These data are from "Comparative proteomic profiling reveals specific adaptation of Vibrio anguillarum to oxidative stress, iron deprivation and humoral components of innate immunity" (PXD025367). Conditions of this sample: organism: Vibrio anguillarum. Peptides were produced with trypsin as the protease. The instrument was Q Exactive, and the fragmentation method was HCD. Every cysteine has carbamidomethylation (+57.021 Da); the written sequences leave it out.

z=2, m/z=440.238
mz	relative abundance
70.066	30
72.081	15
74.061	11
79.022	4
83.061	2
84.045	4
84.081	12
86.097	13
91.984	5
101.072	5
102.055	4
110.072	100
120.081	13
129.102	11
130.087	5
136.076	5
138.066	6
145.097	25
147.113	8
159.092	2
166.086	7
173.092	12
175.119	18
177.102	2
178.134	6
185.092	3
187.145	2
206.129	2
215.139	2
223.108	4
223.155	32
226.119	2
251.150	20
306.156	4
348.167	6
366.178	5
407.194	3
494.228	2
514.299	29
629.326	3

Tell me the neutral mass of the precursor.
The value is 878.461 Da, the product of (m/z − 1.00728) and 2.

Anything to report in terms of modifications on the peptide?
None.

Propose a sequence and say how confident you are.
HLDPLER (strong)

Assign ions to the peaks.
70.066 is immonium P, 84.045 is immonium E-H2O, 86.097 is immonium L/I, 102.055 is immonium E, 110.072 is immonium H, 175.119 is y1, 223.155 is a2, 251.150 is b2, 348.167 is b3-H2O, 366.178 is b3, 514.299 is y4, 629.326 is y5

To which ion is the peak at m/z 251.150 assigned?
m/z 251.150: b2, the first 2 residues (HL), charge 1+.

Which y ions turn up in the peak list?
y1, y4 and y5.

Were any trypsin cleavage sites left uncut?
No missed sites.

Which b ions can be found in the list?
b2 and b3.